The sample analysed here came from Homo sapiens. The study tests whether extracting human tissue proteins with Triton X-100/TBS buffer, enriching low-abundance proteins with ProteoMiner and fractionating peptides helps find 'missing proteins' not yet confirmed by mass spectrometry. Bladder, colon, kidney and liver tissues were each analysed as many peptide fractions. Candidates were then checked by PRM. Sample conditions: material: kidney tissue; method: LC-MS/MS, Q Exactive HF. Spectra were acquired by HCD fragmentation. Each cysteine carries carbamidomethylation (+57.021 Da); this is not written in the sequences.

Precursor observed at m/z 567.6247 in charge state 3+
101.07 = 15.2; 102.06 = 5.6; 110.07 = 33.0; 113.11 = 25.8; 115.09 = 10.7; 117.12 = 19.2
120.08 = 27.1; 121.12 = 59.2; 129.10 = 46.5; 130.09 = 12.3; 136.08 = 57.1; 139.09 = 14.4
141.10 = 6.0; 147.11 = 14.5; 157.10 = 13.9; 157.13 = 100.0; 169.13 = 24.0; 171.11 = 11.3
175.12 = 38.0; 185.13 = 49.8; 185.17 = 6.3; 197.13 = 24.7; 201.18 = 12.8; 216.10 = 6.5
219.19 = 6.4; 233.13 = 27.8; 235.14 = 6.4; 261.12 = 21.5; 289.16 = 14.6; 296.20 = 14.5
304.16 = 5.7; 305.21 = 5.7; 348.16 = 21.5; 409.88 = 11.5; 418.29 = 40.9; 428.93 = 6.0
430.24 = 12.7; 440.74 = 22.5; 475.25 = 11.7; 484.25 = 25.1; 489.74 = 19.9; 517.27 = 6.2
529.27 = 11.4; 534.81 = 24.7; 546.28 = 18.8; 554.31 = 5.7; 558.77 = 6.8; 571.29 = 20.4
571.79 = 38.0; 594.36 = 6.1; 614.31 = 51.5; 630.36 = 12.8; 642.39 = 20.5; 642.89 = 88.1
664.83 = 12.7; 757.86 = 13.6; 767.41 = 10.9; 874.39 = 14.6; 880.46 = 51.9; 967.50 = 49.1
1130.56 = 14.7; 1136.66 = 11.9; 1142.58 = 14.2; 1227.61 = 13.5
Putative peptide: ALTSTPYSPTQHLER, 0.99
PTMs: none; Mass error: -0.4 ppm; Backbone bonds with an ion: 9 of 14; Protein match: CYFIP-related Rac1 interactor B (CYRIB, Q9NUQ9); Organism: Homo sapiens; Measured neutral mass: 1699.852 Da; Order not fixed by the main ion series: A1-L2, T3-S4, P9-Q11, H12-L13
Annotation: {"y1": 175.12, "y2": 304.16, "y4": 554.31, "y7": 880.46, "y7^2+": 440.74, "y8": 967.50, "y8^2+": 484.25, "y9": 1130.56, "y10": 1227.61, "y10^2+": 614.31, "y11^2+": 664.83, "b2": 185.13, "y8-H2O^2+": 475.25, "a2": 157.13, "internal PYS": 348.16, "Q immonium": 101.07, "E immonium": 102.06, "H immonium": 110.07, "Y immonium": 136.08}